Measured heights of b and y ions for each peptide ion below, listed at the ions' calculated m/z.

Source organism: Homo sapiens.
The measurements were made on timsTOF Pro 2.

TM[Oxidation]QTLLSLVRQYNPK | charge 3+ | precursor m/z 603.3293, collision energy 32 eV
244.17 (5161) y2
249.09 (6646) b2
478.20 (6772) b4
509.30 (10000) y8++
552.81 (9419) y9++
609.35 (9033) y10++
644.36 (8647) b11++
649.33 (5742) y5
665.90 (6841) y11++
716.42 (7998) y12++
725.89 (7998) b12++
780.45 (6968) y13++
831.44 (3096) b14++
853.97 (9614) y14++
1104.62 (4709) y9

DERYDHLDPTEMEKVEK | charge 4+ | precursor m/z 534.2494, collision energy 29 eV
276.16 (3359) y2
316.68 (2639) y5++
375.22 (4600) y3
382.20 (10000) y6++
408.67 (5640) b6++
465.21 (4080) b7++
503.32 (3440) y4
522.72 (5679) b8++
545.78 (8799) y9++
564.24 (4800) b4
603.29 (4399) y10++
621.77 (3120) b10++
632.36 (4761) y5
659.83 (3999) y11++
679.27 (3240) b5
686.29 (4719) b11++
751.81 (3000) b12++
763.40 (4241) y6
816.33 (3120) b6
816.34 (3960) b13++
892.44 (360) y7
929.41 (4761) b7
945.46 (2120) y15++
1044.44 (3960) b8
1242.54 (3999) b10

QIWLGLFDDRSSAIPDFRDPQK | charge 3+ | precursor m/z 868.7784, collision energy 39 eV
242.15 (10000) b2
372.22 (7827) y3
428.23 (5278) b3
501.75 (8076) y8++
541.31 (3726) b4
558.30 (9131) y9++
598.33 (4348) b5
643.35 (3789) y5
680.85 (4968) y12++
745.38 (8633) b13++
790.42 (6772) y6
816.41 (5029) y14++
850.44 (5405) b15++
907.96 (7764) b16++
947.46 (6646) y16++
981.49 (559) b17++
1002.50 (5713) y8
1004.00 (9443) y17++
1032.51 (5464) y18++
1088.54 (6396) b9
1089.05 (5527) y19++
1115.58 (6211) y9
1117.06 (5220) b19++
1182.09 (7393) y20++
1238.63 (3230) y21++
1273.65 (3789) y11